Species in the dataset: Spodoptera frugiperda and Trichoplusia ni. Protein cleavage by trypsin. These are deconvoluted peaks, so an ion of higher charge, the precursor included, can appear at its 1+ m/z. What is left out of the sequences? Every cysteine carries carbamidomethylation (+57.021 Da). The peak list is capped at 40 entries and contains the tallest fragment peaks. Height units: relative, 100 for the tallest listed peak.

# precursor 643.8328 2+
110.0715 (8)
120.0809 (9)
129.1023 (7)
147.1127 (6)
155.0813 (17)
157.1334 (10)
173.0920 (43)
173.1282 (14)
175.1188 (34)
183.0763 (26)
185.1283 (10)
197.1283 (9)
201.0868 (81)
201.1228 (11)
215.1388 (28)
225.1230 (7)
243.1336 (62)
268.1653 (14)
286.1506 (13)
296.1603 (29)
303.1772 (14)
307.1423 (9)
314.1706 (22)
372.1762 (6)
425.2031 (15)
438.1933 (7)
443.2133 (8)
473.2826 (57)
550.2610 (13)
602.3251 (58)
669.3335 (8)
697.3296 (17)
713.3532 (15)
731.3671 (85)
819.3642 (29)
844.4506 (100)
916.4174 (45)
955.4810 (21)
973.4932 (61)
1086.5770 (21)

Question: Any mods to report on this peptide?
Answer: Negative.

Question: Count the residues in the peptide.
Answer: The peptide is 11 residues long.

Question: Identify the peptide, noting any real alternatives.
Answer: EALELEEGLQR [99%]

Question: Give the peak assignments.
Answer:
157.1334	int AL-CO
173.0920	a2
175.1188	y1
183.0763	b2-H2O
185.1283	int AL
201.0868	b2
215.1388	int LE-CO
225.1230	int LE-H2O
243.1336	int LE
286.1506	y2-NH3
296.1603	b3-H2O
303.1772	y2
314.1706	b3
372.1762	int ELE
425.2031	b4-H2O
443.2133	b4
473.2826	y4
602.3251	y5
713.3532	y6-H2O
731.3671	y6
844.4506	y7
955.4810	y8-H2O
973.4932	y8
1086.5770	y9

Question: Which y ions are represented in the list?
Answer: y1, y2, y4, y5, y6, y7, y8 and y9.

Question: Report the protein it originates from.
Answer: SFRICE_002777 (SFRICE_002777, A0A2H1WBF0, Spodoptera frugiperda), residues 360 to 370 (other genes whose proteins hold it: 2).

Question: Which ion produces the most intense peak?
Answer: m/z 844.4506: y7, the last 7 residues (LEEGLQR), charge 1+.

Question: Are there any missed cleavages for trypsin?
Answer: Missed cleavages: none.